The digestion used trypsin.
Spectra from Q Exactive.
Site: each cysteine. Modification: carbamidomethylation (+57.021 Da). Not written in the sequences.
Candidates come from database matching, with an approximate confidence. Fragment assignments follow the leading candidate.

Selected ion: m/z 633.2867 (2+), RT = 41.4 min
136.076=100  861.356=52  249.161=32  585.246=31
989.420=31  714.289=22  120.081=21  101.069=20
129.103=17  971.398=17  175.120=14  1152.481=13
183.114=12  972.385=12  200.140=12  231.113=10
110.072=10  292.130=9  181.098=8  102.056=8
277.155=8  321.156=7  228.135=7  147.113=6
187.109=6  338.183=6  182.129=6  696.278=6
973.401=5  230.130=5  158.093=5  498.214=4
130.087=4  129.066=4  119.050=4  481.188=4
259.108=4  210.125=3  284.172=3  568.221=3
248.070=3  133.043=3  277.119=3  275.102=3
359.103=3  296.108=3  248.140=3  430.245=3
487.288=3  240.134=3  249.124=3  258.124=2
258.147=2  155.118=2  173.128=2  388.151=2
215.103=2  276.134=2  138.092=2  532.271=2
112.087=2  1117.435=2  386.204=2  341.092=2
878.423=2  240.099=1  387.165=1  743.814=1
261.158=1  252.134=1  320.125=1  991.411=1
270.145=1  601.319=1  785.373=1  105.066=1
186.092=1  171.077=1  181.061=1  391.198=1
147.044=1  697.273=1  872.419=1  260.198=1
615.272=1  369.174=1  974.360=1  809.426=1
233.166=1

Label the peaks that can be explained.
102.06 immonium E; 112.09 immonium R-NH3; 120.08 immonium F; 133.04 immonium C(cam); 136.08 immonium Y; 158.09 y1-NH3; 175.12 y1; 248.07 int. SC; 248.14 int. QF-CO; 249.12 int. FE-CO; 249.16 a2; 259.11 int. FE-H2O; 276.13 int. QF; 277.12 int. FE; 277.16 b2; 292.13 int. YQ; 321.16 y2-NH3; 338.18 y2; 481.19 y3-NH3; 498.21 y3; 568.22 y4-NH3; 585.25 y4; 696.28 y5-H2O; 714.29 y5; 861.36 y6; 971.40 y7-H2O; 972.39 y7-NH3; 989.42 y7; 1152.48 y8

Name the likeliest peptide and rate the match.
IYQFESCYR
How sure: 0.99

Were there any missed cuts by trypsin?
None present.

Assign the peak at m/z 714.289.
The peak at m/z 714.289 is the ion y5, which here means the last 5 residues (ESCYR), charge 1+.

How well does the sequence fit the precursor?
The theoretical value, m/z 633.2846, yields a relative error of +3.3 ppm.